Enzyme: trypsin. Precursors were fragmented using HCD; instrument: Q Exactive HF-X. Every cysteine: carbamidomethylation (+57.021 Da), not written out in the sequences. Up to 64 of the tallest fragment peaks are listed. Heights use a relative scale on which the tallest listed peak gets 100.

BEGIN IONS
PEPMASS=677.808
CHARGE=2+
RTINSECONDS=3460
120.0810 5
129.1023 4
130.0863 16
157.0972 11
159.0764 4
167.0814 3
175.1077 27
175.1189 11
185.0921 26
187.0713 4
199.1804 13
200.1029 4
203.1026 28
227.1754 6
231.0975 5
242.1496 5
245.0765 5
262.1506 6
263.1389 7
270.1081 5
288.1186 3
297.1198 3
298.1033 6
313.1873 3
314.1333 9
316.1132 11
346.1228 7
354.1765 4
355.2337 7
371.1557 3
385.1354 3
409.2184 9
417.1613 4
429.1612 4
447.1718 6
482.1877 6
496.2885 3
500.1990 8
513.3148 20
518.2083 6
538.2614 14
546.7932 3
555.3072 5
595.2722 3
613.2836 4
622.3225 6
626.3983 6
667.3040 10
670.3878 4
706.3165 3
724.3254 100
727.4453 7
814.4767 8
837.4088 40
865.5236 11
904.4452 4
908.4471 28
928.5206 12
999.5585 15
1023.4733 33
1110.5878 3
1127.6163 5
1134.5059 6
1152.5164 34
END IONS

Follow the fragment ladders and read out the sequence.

The precursor, m/z 677.808 with charge state 2+, has neutral mass 1353.601 Da.

With water plus a proton (19.018) as the starting point, the y ladder from the C-terminus reads:
y1 175.1189: +156.1011 = R
y2 262.1506: +87.0317 = S
y3 409.2184: +147.0678 = F
y4 538.2614: +129.0430 = E
y5 667.3040: +129.0426 = E
y6 724.3254: +57.0214 = G
y7 837.4088: +113.0834 = L/I
y8 908.4471: +71.0383 = A
y9 1023.4733: +115.0262 = D
y10 1152.5164: +129.0431 = E
Remainder from the last y ion to MH+: 202.09 = possibly A + M, or T + T

Series: b; read from: N-terminus; start: a proton (1.007):
b2 203.1026: +202.0953 = possibly A + M, or T + T
b4 447.1718: +244.0692 = possibly D + E, or M(+15.99) + P
b5 518.2083: +71.0365 = A

The steps fix [202.0953]EDALGEEFSR, where a mass stands for residues that they leave open. I and L are not distinguished.

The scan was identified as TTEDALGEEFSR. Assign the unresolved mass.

202.0953: TT, 202.095 by calculation
Calculated mass 1353.605 Da; observed 1353.601 Da.

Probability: 0.99
Fragment annotation: 724.3254 [y6] | 837.4088 [y7] | 1152.5164 [y10] | 1023.4733 [y9] | 908.4471 [y8] | 203.1026 [b2] | 175.1077 [a2] | 185.0921 [b2-H2O] | 538.2614 [y4] | 316.1132 [EDA internal] | 175.1189 [y1] | 667.3040 [y5] | 314.1333 [b3-H2O] | 409.2184 [y3] | 500.1990 [b5-H2O] | 346.1228 [TED internal] | 447.1718 [b4] | 262.1506 [y2] | 518.2083 [b5] | 298.1033 [EDA-H2O internal] | 1134.5059 [y10-H2O] | 231.0975 [TE internal] | 245.0765 [ED internal] | 242.1496 [ALG internal] | 120.0810 [imm F] | 429.1612 [b4-H2O] | 159.0764 [DA-CO internal] | 613.2836 [b6-H2O] | 187.0713 [DA internal] | 417.1613 [TEDA internal] | 706.3165 [y6-H2O]